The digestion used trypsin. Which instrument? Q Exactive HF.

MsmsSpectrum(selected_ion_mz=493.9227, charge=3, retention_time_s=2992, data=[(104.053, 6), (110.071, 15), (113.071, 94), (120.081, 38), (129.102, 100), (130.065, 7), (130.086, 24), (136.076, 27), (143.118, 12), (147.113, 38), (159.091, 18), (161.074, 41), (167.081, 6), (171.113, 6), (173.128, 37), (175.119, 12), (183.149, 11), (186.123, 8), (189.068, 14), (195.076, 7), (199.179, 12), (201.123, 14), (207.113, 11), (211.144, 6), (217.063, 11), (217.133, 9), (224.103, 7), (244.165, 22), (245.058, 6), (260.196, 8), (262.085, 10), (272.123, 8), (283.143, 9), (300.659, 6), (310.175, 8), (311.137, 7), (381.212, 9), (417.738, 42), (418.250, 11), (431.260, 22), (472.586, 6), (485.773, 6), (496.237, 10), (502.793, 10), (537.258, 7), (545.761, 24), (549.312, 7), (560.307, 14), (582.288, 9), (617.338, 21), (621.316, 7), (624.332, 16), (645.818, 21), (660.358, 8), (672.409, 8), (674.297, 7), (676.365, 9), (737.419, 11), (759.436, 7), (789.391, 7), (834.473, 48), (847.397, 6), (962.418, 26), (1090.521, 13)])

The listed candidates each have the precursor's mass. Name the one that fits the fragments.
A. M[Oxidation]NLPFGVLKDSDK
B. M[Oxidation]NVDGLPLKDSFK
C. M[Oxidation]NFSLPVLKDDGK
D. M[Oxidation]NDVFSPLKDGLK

Selected: B, M[Oxidation]NVDGLPLKDSFK.

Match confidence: 99%
Matched peaks: 104.053 -> M immonium, 120.081 -> F immonium, 129.102 -> y1-H2O, 130.086 -> y1-NH3, 147.113 -> y1, 245.058 -> b2-NH3, 262.085 -> b2, 272.123 -> int. VDG, 381.212 -> y3, 417.738 -> y7++, 472.586 -> prec-CH4SO+++, 496.237 -> y4, 502.793 -> y9++, 560.307 -> y10++, 582.288 -> b6-CH4SO, 624.332 -> y5, 737.419 -> y6, 834.473 -> y7
Probably co-isolated: GMSLKDDDWGNIK/3 at m/z 493.57, with 189.068 -> b2, 260.196 -> y2, 431.260 -> y4, 617.338 -> y5, 847.397 -> y7, 962.418 -> y8, 1090.521 -> y9